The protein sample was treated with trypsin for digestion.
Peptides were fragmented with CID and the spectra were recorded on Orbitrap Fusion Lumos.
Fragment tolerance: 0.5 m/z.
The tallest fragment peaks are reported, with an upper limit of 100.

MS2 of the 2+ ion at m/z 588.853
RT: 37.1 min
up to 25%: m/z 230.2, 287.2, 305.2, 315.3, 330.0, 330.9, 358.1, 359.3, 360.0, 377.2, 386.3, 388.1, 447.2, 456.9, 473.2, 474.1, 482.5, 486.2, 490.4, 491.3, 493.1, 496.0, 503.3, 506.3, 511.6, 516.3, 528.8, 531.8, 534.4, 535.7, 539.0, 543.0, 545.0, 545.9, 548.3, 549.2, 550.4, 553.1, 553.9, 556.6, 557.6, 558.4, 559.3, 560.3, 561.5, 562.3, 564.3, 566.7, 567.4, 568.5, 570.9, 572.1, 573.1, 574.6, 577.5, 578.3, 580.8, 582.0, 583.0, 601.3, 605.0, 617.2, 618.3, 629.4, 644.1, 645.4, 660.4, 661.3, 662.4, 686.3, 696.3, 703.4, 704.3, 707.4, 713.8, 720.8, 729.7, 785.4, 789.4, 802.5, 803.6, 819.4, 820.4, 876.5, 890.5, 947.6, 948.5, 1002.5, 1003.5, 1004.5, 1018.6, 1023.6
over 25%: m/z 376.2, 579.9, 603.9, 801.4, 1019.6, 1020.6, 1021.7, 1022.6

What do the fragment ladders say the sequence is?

Precursor: m/z 588.853; charge: 2+; neutral mass: 1175.691 Da.

y ions, from the C-terminus, starting at water plus a proton (19.018):
y1 376.2: +357.2 = K(+229.16)
y2 491.3: +115.1 = D
y3 548.3: +57.0 = G
y4 661.3: +113.0 = L/I
y5 789.4: +128.1 = Q
y6 890.5: +101.1 = T
From the last y ion to the whole peptide (MH+): 286.2 = G with the terminal +229.16

Take a proton (1.007) as the start and read the b series from the N-terminus:
b1 287.2: +286.2 = G with the terminal +229.16
b3 516.3: +229.1 = a gap that fits D + N, or Q + T (order open)
b4 629.4: +113.1 = L/I
b6 801.4: +172.0 = a gap that fits A + T, or D + G (order open)
From the final b ion to the full peptide (MH+, water subtracted): 357.3 = K(+229.16)

The peptide in the match is (tmt)-GTQLGDK(tmt), at 1175.692 Da by calculation. The mass differences alone cannot distinguish L from I.

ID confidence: 99%
Annotation: b1 = 287.2 | y1-17 = 359.3 | y1 = 376.2 | y1+i = 377.2 | y2-18 = 473.2 | y2 = 491.3 | b3 = 516.3 | y3 = 548.3 | y3+i = 549.2 | precursor-18(2+) = 579.9 | b4 = 629.4 | y4 = 661.3 | y4+i = 662.4 | y5 = 789.4 | b6 = 801.4 | b6+i = 802.5 | y6 = 890.5